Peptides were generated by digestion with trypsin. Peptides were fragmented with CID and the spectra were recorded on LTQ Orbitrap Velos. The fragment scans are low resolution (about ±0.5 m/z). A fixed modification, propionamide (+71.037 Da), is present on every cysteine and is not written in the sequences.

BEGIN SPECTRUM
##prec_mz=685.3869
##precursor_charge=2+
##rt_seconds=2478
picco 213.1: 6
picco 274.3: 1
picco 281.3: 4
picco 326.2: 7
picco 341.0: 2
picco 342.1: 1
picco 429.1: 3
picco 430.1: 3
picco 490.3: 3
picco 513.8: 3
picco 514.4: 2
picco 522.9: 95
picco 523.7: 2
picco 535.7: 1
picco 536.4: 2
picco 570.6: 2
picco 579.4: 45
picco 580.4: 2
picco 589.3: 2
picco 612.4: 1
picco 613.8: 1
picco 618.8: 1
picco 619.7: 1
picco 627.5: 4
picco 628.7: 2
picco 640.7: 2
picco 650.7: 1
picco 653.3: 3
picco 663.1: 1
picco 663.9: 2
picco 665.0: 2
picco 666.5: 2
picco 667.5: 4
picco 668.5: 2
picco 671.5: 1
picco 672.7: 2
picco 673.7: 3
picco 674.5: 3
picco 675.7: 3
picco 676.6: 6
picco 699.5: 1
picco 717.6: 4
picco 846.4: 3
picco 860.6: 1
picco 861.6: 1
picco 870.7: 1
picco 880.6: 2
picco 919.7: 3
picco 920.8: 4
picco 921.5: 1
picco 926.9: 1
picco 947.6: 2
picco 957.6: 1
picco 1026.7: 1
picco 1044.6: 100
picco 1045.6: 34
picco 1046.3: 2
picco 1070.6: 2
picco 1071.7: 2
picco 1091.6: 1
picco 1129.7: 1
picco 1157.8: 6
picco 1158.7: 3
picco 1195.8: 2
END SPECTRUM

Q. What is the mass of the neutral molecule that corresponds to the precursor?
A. M = (m/z − 1.00728) × 2 = 1368.759 Da.

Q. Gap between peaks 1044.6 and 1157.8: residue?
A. The distance between the peaks is 113.2, which fits the residue mass of leucine or isoleucine (L/I), 113.1.

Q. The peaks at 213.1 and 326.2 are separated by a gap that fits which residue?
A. The gap amounts to 113.1; the matching residue is leucine or isoleucine (L/I) at residue mass 113.1.

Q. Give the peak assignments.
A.
* 1044.6 = y9
* 522.9 = y9++
* 579.4 = y10++
* 1045.6 = y9 isotope
* 326.2 = b3
* 1157.8 = y10
* 213.1 = b2
* 676.6 = precursor-H2O++
* 717.6 = y6
* 653.3 = b6
* 490.3 = y4
* 1158.7 = y10 isotope
* 846.4 = y7
* 513.8 = y9-H2O++
* 1195.8 = b11
* 880.6 = b8

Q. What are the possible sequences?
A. VLIPTEQVSEVR
Estimated probability: 0.99

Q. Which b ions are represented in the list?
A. b2, b3, b6, b8 and b11.